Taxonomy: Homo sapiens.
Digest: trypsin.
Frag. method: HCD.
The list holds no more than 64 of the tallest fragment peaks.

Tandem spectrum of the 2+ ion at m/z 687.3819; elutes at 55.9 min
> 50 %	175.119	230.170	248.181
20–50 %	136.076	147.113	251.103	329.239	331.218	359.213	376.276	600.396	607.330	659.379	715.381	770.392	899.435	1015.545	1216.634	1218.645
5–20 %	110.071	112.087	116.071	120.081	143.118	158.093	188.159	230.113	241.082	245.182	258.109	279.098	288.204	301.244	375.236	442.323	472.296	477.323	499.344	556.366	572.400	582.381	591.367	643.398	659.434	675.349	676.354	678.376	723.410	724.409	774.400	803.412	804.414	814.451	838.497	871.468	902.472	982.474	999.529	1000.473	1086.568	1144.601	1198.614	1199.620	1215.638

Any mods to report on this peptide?
Yes, the following: a TMT 6/10/11-plex tag on the N-terminus.

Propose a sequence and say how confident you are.
(+229.16)-ELQDVGQSLR - almost certain

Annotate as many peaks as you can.
230.170 whole tag
175.119 y1
715.381 b4
359.213 b1
659.379 y6
1015.545 y9
331.218 a1
999.529 b7
158.093 y1-NH3
871.468 b6
902.472 y8
288.204 y2
814.451 b5
774.400 y7
678.376 p-H2O²⁺
472.296 b2
1086.568 b8
375.236 y3
112.087 imm(R-NH3)

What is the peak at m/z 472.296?
Ion: b2. m/z: 472.296. Corresponds to the first 2 residues (EL), charge 1+.

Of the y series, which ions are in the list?
y1, y2, y3, y6, y7, y8 and y9.

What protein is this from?
Spindle assembly abnormal protein 6 homolog (SASS6, Q6UVJ0), residues 428 to 437.